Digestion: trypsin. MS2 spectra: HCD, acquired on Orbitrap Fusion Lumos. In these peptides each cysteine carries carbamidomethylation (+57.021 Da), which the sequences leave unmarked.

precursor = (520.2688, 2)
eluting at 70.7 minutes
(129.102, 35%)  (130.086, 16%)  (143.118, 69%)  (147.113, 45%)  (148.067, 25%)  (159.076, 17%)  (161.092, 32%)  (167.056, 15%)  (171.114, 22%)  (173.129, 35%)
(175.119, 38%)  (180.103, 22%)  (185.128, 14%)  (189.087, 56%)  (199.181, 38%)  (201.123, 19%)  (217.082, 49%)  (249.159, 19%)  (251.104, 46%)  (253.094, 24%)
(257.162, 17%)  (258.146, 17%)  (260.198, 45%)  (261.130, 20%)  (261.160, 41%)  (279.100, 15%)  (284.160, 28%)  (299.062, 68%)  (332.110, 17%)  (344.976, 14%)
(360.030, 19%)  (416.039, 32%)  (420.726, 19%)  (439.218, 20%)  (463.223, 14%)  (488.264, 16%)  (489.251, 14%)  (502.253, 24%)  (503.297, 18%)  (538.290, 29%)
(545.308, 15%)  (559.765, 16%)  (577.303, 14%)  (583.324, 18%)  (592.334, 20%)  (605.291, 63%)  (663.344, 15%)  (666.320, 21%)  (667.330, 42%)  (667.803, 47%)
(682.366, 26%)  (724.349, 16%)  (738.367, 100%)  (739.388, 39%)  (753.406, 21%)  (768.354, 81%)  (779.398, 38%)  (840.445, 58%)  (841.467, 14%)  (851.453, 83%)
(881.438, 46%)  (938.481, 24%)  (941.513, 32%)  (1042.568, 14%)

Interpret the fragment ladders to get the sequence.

Precursor neutral mass is 1038.523 Da (m/z 520.2688, charge state 2+).

Starting from water plus a proton (19.018), the y series reads from the C-terminus:
y1 147.113: +128.095 = K
y3 439.218: +292.105 = a gap that could be E + Y
y4 538.290: +99.072 = V
y5 667.330: +129.040 = E
y6 738.367: +71.037 = A
y7 851.453: +113.086 = L/I
y8 938.481: +87.028 = S
From the end of the y ladder to the whole peptide (MH+): 101.05 = T

Starting from a proton (1.007), the b series reads from the N-terminus:
b2 189.087: +188.080 = a gap that could be G + M, or S + T
b(n) 502.253: +313.166 = a gap, not read here

Partial sequence: TSLAEV{292.105}K. Any L could be I.

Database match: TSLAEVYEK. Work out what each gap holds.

The gap of 292.105 is YE, calculated 292.106.
The peptide's calculated mass is 1038.523 Da.

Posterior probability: 99%
Ions assigned: 738.367 (y6) | 851.453 (y7) | 189.087 (b2) | 147.113 (y1) | 667.330 (y5) | 129.102 (y1-H2O) | 161.092 (a2) | 538.290 (y4) | 284.160 (b3-H2O) | 938.481 (y8) | 502.253 (b5) | 439.218 (y3) | 258.146 (y2-H2O) | 130.086 (y1-NH3) | 463.223 (int AEVY)